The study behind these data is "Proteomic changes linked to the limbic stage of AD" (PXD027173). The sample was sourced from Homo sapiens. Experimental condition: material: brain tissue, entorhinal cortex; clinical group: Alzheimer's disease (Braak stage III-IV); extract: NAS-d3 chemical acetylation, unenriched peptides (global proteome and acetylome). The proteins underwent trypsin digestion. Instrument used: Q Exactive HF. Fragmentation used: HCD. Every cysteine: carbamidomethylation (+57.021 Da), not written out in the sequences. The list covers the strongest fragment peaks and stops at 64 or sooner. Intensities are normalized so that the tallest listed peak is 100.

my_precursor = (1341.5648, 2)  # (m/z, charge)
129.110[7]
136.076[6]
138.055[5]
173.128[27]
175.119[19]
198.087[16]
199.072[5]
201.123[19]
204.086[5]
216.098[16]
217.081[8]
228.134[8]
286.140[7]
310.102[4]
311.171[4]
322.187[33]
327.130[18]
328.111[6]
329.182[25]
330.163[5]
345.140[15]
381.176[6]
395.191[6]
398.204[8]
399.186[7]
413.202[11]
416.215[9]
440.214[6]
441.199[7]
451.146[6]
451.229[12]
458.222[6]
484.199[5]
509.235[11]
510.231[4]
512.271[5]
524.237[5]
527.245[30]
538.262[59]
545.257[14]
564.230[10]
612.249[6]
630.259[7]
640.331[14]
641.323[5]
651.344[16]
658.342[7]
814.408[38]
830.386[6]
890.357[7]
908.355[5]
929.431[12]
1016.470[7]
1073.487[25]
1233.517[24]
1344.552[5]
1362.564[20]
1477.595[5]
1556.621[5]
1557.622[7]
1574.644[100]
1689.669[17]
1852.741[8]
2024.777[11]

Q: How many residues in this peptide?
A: 23 residues long.

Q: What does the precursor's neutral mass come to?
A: 2681.115 Da = 2 × (m/z − 1.00728).

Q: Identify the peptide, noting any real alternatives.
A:
1. TVQSELGDYDPDECGSDYISEFR 0.99

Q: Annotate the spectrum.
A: 136.076 = imm Y | 173.128 = a(2) | 175.119 = y(1) | 198.087 = QS-H2O internal | 199.072 = SE-H2O internal | 201.123 = b(2) | 216.098 = QS internal | 217.081 = SE internal | 228.134 = VQ internal | 286.140 = LGD internal | 311.171 = b(3)-H2O | 322.187 = y(2) | 327.130 = QSE-H2O internal | 328.111 = DPD internal | 329.182 = b(3) | 330.163 = SEL internal | 345.140 = QSE internal | 398.204 = b(4)-H2O | 399.186 = b(4)-NH3 | 416.215 = b(4) | 451.146 = GDYD internal | 451.229 = y(3) | 458.222 = QSEL internal | 527.245 = b(5)-H2O | 538.262 = y(4) | 545.257 = b(5) | 640.331 = b(6)-H2O | 651.344 = y(5) | 658.342 = b(6) | 814.408 = y(6) | 830.386 = b(8) | 929.431 = y(7) | 1016.470 = y(8) | 1073.487 = y(9) | 1233.517 = y(10) | 1344.552 = y(11)-H2O | 1362.564 = y(11) | 1477.595 = y(12) | 1556.621 = y(13)-H2O | 1557.622 = y(13)-NH3 | 1574.644 = y(13) | 1689.669 = y(14) | 1852.741 = y(15) | 2024.777 = y(17)